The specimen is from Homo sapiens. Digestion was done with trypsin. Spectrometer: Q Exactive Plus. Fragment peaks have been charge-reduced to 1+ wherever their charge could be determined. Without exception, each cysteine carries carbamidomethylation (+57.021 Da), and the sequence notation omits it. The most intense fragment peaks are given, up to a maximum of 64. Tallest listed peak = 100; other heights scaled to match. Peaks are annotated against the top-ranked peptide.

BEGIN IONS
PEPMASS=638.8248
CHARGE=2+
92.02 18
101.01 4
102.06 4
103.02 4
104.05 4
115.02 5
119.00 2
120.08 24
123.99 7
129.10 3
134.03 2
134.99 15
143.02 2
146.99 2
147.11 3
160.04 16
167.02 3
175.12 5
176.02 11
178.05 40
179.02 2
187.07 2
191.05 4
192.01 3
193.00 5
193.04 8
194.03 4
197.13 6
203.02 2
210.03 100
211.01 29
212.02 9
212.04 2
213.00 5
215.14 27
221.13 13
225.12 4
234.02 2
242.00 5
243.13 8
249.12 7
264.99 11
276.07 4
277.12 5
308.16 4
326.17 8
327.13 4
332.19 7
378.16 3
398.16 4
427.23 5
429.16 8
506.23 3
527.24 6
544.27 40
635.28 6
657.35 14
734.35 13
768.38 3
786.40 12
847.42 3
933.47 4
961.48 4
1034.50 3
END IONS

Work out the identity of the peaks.
| m/z | ion |
|---|---|
| 102.06 | a1 |
| 120.08 | imm. F |
| 129.10 | y1-H2O |
| 147.11 | y1 |
| 215.14 | a2 |
| 225.12 | b2-H2O |
| 243.13 | b2 |
| 326.17 | b3-H2O |
| 327.13 | internal-PDN |
| 332.19 | y3 |
| 378.16 | internal-TFE |
| 398.16 | internal-PDNA |
| 527.24 | y5-NH3 |
| 544.27 | y5 |
| 657.35 | y6 |
| 768.38 | y7-H2O |
| 786.40 | y7 |
| 933.47 | y8 |

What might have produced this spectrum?
- EITFELPDNAK (almost certain, 98%)